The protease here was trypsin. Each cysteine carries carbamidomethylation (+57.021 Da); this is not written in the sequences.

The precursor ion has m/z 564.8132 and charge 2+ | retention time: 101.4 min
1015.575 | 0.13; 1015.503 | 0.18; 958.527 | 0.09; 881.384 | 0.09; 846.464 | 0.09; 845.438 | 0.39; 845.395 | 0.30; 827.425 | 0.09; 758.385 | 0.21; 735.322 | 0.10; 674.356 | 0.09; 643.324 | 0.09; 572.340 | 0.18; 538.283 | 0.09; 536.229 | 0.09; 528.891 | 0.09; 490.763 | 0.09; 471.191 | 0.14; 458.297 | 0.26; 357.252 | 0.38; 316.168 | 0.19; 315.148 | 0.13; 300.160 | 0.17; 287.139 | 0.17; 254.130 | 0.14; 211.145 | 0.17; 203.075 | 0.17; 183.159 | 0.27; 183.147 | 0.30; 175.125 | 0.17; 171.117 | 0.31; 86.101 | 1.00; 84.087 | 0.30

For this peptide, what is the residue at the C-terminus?
Lysine, i.e. K.

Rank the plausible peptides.
  LGLSDANTPIK: 0.99

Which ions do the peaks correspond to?
357.252 y3; 458.297 y4; 572.340 y5; 827.425 y8-18; 845.438 y8; 958.527 y9

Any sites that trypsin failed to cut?
No site was missed.

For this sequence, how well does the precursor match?
m/z calculated: 564.8166. Resulting error: -6.0 ppm.

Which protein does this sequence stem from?
Endonuclease III (nth, A0A4Y4WSE6, Helicobacter pylori), residues 156 to 166.

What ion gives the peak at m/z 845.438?
The signal at m/z 845.438 corresponds to y8, namely the last 8 residues (SDANTPIK), charge 1+.